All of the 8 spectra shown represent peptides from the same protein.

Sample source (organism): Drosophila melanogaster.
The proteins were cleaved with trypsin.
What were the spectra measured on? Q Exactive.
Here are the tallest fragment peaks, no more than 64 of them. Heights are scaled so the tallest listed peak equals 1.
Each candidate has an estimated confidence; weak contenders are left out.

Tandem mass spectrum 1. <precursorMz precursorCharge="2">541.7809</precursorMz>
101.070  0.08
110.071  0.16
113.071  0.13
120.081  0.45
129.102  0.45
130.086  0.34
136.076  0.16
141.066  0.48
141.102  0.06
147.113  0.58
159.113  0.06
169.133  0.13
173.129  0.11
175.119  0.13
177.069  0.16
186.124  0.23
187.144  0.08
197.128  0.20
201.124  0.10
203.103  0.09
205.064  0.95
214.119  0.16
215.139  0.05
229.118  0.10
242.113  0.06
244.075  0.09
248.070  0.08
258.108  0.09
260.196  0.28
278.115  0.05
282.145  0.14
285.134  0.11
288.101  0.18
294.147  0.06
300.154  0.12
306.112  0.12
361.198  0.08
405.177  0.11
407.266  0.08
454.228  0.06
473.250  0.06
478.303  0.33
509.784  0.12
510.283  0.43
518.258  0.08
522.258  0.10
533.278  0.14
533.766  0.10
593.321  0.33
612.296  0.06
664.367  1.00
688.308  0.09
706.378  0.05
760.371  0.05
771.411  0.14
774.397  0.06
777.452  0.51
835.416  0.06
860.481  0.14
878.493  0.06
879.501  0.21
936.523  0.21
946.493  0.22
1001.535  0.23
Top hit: M(+15.99)GTIADAFLK
Chance of being right: 0.99
Annotation:
147.113 → y1 +K
260.196 → y2 +L
407.266 → y3 +F
478.303 → y4 +A
664.367 → y6 +AD
777.452 → y7 +I
878.493 → y8 +T
205.064 → b2 +M(+15.99)G
306.112 → b3 +T
129.102 → y1-18
130.086 → y1-17
860.481 → y8-18
141.066 → b2-64
242.113 → b3-64
288.101 → b3-18
612.296 → b7-64
177.069 → a2
278.115 → a3
509.784 → precursor-64^2+
187.144 → TI-28 internal
197.128 → TI-18 internal
215.139 → TI internal
258.108 → ADA internal
300.154 → IAD internal
405.177 → ADAF internal
120.081 → imm. F

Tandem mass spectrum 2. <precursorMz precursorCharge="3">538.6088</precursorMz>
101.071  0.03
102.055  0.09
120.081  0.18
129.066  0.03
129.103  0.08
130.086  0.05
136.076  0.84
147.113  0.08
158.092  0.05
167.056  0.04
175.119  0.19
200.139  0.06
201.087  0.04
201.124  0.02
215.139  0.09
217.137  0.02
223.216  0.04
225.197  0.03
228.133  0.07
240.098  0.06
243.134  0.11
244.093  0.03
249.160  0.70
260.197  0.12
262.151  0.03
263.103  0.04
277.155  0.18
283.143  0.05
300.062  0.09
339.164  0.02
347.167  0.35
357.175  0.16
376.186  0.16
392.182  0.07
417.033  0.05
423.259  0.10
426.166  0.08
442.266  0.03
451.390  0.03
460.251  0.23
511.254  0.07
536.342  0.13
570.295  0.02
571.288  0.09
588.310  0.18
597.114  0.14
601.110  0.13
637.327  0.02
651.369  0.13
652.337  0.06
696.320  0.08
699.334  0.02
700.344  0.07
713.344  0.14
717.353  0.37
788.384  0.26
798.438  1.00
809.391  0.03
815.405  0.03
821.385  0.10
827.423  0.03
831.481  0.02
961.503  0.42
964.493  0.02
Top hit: LENLENLAEQLGDR
Chance of being right: 0.99
Annotation:
175.119 → y1 +R
347.167 → y3 +GD
460.251 → y4 +L
588.310 → y5 +Q
717.353 → y6 +E
788.384 → y7 +A
243.134 → b2 +LE
357.175 → b3 +N
713.344 → b6 +LEN
158.092 → y1-17
570.295 → y5-18
571.288 → y5-17
699.334 → y6-18
339.164 → b3-18
696.320 → b6-17
809.391 → b7-17
215.139 → a2
101.071 → imm. Q
102.055 → imm. E

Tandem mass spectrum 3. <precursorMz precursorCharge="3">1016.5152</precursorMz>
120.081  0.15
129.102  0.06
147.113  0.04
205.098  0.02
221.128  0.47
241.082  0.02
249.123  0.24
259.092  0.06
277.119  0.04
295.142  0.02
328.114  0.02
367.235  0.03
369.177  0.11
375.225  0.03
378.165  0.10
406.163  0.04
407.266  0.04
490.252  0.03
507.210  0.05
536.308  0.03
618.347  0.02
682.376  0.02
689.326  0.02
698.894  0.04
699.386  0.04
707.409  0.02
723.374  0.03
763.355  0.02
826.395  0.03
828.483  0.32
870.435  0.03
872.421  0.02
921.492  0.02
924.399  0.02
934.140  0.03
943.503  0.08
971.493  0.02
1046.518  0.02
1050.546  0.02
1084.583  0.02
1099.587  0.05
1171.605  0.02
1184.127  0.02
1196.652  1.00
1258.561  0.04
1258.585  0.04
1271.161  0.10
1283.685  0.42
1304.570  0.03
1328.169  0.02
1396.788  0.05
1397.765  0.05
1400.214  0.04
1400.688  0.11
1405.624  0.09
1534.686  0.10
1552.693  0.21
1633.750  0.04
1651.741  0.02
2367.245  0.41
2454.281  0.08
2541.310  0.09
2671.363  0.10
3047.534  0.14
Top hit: TFEESSPETHIFFVLSPGVDPLKDVEK
Chance of being right: 0.99
Annotation:
147.113 → y1 +K
375.225 → y3 +VE
490.252 → y4 +D
618.347 → y5 +K
828.483 → y7 +PL
943.503 → y8 +D
1099.587 → y10 +GV
1196.652 → y11 +P
1283.685 → y12 +S
1396.788 → y13 +L
698.894 → y13^2+
2367.245 → y21
1184.127 → y21^2+
2454.281 → y22 +S
2541.310 → y23 +S
1271.161 → y23^2+
1400.214 → y25^2+ +EE
249.123 → b2 +TF
378.165 → b3 +E
507.210 → b4 +E
1258.561 → b11
1405.624 → b12 +F
1552.693 → b13 +F
1651.741 → b14 +V
826.395 → b14^2+
129.102 → y1-18
1534.686 → b13-18
1633.750 → b14-18
1328.169 → b24-18^2+
221.128 → a2
3047.534 → precursor
241.082 → EE-18 internal
259.092 → EE internal
277.119 → FE internal
295.142 → FF internal
369.177 → PGVD internal
406.163 → FEE internal
682.376 → PLKDVE internal
120.081 → imm. F

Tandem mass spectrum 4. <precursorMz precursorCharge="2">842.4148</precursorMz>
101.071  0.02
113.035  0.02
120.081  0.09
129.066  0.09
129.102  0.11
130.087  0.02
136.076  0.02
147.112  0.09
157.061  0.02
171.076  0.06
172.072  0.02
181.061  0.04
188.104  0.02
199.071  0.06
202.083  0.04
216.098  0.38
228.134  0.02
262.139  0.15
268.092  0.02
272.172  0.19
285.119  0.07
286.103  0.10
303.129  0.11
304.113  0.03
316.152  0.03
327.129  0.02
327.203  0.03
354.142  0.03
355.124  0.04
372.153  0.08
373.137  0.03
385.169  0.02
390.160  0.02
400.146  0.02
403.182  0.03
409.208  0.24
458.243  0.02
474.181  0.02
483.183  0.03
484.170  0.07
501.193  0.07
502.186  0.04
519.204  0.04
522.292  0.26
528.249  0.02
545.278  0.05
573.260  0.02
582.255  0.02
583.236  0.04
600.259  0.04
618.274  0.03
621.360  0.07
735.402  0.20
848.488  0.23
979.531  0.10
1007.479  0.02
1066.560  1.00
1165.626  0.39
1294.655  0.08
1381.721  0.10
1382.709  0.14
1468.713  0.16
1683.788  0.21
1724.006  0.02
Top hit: TNSSEVSMLNVLFDK
Chance of being right: 0.99
Annotation:
147.112 → y1 +K
262.139 → y2 +D
409.208 → y3 +F
522.292 → y4 +L
621.360 → y5 +V
735.402 → y6 +N
848.488 → y7 +L
979.531 → y8 +M
1066.560 → y9 +S
1165.626 → y10 +V
216.098 → b2 +TN
303.129 → b3 +S
390.160 → b4 +S
519.204 → b5 +E
618.274 → b6 +V
129.102 → y1-18
130.087 → y1-17
199.071 → b2-17
285.119 → b3-18
286.103 → b3-17
372.153 → b4-18
373.137 → b4-17
501.193 → b5-18
600.259 → b6-18
188.104 → a2
202.083 → NS internal
228.134 → LN internal
304.113 → SSE internal
316.152 → SEV internal
327.203 → LNV internal
403.182 → SSEV internal
458.243 → MLNV internal
120.081 → imm. F

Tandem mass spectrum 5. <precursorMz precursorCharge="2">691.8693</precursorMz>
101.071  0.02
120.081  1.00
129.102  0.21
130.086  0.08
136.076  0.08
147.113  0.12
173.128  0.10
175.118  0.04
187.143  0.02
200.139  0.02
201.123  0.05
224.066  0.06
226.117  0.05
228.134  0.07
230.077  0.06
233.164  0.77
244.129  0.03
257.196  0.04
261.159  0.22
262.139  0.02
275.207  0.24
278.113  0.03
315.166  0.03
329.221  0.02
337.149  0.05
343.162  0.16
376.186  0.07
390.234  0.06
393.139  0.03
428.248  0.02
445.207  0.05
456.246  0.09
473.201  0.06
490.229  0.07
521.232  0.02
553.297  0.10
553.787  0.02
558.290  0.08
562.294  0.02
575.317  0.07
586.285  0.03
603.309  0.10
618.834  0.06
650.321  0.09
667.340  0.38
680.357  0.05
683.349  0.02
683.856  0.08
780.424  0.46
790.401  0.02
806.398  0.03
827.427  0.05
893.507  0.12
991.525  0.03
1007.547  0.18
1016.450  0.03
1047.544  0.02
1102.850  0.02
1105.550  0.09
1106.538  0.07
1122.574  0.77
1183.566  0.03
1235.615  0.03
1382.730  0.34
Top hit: FLDNLINYDKK
Chance of being right: 0.99
Annotation:
147.113 → y1 +K
275.207 → y2 +K
390.234 → y3 +D
553.297 → y4 +Y
667.340 → y5 +N
780.424 → y6 +I
893.507 → y7 +L
1007.547 → y8 +N
1122.574 → y9 +D
261.159 → b2 +FL
376.186 → b3 +D
490.229 → b4 +N
603.309 → b5 +L
129.102 → y1-18
130.086 → y1-17
257.196 → y2-18
1105.550 → y9-17
473.201 → b4-17
586.285 → b5-17
233.164 → a2
575.317 → a5
683.349 → precursor-17^2+
1382.730 → precursor
200.139 → NL-28 internal
228.134 → NL internal
230.077 → DN internal
244.129 → DK internal
278.113 → NY internal
343.162 → LDN internal
393.139 → NYD internal
456.246 → LDNL internal
521.232 → NYDK internal
120.081 → imm. F
136.076 → imm. Y

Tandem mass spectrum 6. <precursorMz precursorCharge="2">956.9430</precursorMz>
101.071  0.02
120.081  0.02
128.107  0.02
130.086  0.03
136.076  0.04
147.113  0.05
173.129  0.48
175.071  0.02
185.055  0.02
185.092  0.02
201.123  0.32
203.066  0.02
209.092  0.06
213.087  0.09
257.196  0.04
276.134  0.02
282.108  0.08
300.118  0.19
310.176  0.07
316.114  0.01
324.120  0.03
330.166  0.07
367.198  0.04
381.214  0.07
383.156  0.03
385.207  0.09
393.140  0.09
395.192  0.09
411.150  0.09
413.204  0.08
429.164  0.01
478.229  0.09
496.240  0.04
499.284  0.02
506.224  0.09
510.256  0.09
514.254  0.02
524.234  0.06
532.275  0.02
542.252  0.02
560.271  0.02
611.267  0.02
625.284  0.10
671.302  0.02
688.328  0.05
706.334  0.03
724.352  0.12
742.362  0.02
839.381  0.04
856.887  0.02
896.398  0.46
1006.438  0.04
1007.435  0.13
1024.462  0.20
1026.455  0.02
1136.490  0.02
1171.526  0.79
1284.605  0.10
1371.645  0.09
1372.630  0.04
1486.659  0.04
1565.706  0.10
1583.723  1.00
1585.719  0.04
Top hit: TVEPDSIFQGDVDEAYK
Chance of being right: 0.99
Annotation:
147.113 → y1 +K
310.176 → y2 +Y
381.214 → y3 +A
510.256 → y4 +E
625.284 → y5 +D
724.352 → y6 +V
839.381 → y7 +D
896.398 → y8 +G
1024.462 → y9 +Q
1171.526 → y10 +F
1284.605 → y11 +I
1371.645 → y12 +S
1486.659 → y13 +D
1583.723 → y14 +P
856.887 → y15^2+ +E
201.123 → b2 +TV
330.166 → b3 +E
542.252 → b5 +PD
742.362 → b7 +SI
130.086 → y1-17
706.334 → y6-18
1006.438 → y9-18
1007.435 → y9-17
1565.706 → y14-18
524.234 → b5-18
611.267 → b6-18
173.129 → a2
514.254 → a5
175.071 → DS-28 internal
185.055 → DS-18 internal
185.092 → PD-28 internal
203.066 → DS internal
213.087 → PD internal
276.134 → FQ internal
282.108 → PDS-18 internal
300.118 → PDS internal
316.114 → DEA internal
413.204 → PDSI internal
429.164 → EPDS internal
560.271 → PDSIF internal
688.328 → PDSIFQ internal
101.071 → imm. Q
120.081 → imm. F
136.076 → imm. Y

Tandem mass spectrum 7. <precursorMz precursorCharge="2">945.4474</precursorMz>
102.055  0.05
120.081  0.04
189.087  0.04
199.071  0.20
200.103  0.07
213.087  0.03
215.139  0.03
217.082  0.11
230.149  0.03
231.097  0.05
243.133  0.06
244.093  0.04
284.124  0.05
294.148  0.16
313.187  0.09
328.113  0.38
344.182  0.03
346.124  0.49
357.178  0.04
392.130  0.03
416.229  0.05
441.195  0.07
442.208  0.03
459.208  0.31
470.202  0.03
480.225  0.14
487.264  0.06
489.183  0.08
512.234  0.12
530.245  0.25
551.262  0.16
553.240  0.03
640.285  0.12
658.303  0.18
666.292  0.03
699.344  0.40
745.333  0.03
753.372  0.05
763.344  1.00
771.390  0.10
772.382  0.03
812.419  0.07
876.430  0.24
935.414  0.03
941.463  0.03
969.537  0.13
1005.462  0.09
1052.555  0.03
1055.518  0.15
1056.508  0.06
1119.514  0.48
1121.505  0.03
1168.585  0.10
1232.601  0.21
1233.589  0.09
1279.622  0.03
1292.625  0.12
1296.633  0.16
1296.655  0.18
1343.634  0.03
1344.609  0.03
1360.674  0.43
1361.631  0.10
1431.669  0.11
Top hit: DTELAQINELPDAWM(+15.99)K
Chance of being right: 0.99
Annotation:
294.148 → y2 +M(+15.99)K
480.225 → y3 +W
551.262 → y4 +A
666.292 → y5 +D
763.344 → y6 +P
876.430 → y7 +L
1005.462 → y8 +E
1119.514 → y9 +N
1232.601 → y10 +I
217.082 → b2 +DT
346.124 → b3 +E
459.208 → b4 +L
530.245 → b5 +A
658.303 → b6 +Q
771.390 → b7 +I
230.149 → y2-64
416.229 → y3-64
487.264 → y4-64
699.344 → y6-64
745.333 → y6-18
1055.518 → y9-64
1296.655 → y11-64
1343.634 → y11-17
199.071 → b2-18
328.113 → b3-18
441.195 → b4-18
512.234 → b5-18
640.285 → b6-18
753.372 → b7-18
189.087 → a2
200.103 → AQ internal
213.087 → PD internal
215.139 → EL-28 internal
231.097 → TE internal
243.133 → EL internal
244.093 → NE internal
284.124 → PDA internal
313.187 → LAQ internal
344.182 → TEL internal
357.178 → INE internal
470.202 → PDAW internal
102.055 → imm. E

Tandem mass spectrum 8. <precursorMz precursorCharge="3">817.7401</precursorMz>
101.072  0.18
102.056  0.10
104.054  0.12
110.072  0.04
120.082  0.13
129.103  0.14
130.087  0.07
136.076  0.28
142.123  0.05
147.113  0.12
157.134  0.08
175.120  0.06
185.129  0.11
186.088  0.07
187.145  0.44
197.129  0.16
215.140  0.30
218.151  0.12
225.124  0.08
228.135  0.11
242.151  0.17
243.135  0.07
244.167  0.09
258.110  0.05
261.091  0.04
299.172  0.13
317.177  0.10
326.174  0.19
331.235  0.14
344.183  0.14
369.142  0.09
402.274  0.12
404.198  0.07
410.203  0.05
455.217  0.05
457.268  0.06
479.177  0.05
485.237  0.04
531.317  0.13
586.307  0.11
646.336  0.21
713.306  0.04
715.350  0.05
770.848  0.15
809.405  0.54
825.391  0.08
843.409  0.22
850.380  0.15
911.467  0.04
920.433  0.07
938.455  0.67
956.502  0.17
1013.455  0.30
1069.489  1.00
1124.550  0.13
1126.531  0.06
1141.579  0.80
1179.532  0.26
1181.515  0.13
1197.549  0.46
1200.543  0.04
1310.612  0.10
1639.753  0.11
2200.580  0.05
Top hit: LTELEEQLNALQMEYDEALAK
Chance of being right: 0.99
Annotation:
147.113 → y1 +K
218.151 → y2 +A
331.235 → y3 +L
402.274 → y4 +A
531.317 → y5 +E
646.336 → y6 +D
809.405 → y7 +Y
938.455 → y8 +E
1069.489 → y9 +M
1197.549 → y10 +Q
215.140 → b2 +LT
344.183 → b3 +E
457.268 → b4 +L
586.307 → b5 +E
715.350 → b6 +E
843.409 → b7 +Q
956.502 → b8 +L
1141.579 → b10 +NA
129.103 → y1-18
130.087 → y1-17
920.433 → y8-18
1179.532 → y10-18
197.129 → b2-18
326.174 → b3-18
825.391 → b7-18
1124.550 → b10-17
187.145 → a2
157.134 → AL-28 internal
185.129 → AL internal
186.088 → NA internal
225.124 → EL-18 internal
228.135 → LN internal
242.151 → QL internal
243.135 → EL internal
258.110 → EQ internal
261.091 → ME internal
299.172 → LNA internal
479.177 → YDEA internal
485.237 → EQLN internal
101.072 → imm. Q
102.056 → imm. E
104.054 → imm. M
136.076 → imm. Y

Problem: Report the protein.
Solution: Male fertility factor kl5 (kl-5, Q5LJN5).